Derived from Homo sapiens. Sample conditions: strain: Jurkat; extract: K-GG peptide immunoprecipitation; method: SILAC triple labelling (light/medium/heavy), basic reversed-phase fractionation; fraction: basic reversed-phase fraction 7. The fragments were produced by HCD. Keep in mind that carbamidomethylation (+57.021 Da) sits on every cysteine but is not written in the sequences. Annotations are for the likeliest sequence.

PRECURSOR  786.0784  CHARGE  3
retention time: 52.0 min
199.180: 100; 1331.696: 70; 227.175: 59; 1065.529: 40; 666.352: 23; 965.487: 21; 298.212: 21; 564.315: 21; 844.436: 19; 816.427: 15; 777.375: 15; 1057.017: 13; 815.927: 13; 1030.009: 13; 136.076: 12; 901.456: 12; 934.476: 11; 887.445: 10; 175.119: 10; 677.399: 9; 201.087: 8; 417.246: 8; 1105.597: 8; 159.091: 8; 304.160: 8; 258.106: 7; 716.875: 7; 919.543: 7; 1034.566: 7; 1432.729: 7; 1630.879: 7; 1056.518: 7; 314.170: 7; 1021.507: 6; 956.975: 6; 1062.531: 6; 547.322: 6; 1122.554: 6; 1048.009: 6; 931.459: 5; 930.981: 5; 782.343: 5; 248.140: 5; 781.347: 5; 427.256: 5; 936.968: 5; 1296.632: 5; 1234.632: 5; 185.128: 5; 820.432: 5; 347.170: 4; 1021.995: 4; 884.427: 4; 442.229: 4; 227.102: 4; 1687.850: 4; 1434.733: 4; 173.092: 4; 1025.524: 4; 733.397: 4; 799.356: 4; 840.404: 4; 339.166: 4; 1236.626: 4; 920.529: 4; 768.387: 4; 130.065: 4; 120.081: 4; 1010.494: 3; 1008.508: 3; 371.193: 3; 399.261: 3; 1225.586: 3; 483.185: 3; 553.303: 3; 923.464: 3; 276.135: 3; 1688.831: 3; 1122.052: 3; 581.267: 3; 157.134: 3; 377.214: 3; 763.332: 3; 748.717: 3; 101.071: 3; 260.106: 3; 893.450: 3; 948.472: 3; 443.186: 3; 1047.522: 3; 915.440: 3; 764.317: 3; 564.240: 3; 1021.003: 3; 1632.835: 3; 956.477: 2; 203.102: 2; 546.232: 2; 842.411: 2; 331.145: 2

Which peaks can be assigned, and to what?
  919.543 y7
  1034.566 y8
  1105.597 y9
  553.303 y9 2+
  1234.632 y10
  1331.696 y11
  666.352 y11 2+
  1432.729 y12
  716.875 y12 2+
  815.927 y14 2+
  1687.850 y15
  844.436 y15 2+
  901.456 y16 2+
  936.968 y17 2+
  965.487 y18 2+
  1030.009 y19 2+
  1065.529 y20 2+
  227.175 b2
  298.212 b3
  427.256 b4
  1025.524 b11
  956.477 y18-H2O 2+
  956.975 y18-NH3 2+
  1021.003 y19-H2O 2+
  1056.518 y20-H2O 2+
  1057.017 y20-NH3 2+
  1008.508 b11-NH3
  199.180 a2
  399.261 a4
  157.134 int. IA-CO
  173.092 int. AE-CO
  185.128 int. IA
  201.087 int. AE
  203.102 int. TT
  227.102 int. PE
  258.106 int. AEG
  314.170 int. IAE
  371.193 int. IAEG
  120.081 imm F
  816.427 y14 2+ isotope
  1021.507 y19-H2O 2+ isotope

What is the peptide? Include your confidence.
1. IIAEGANGPTTPEADKIFLERN - confident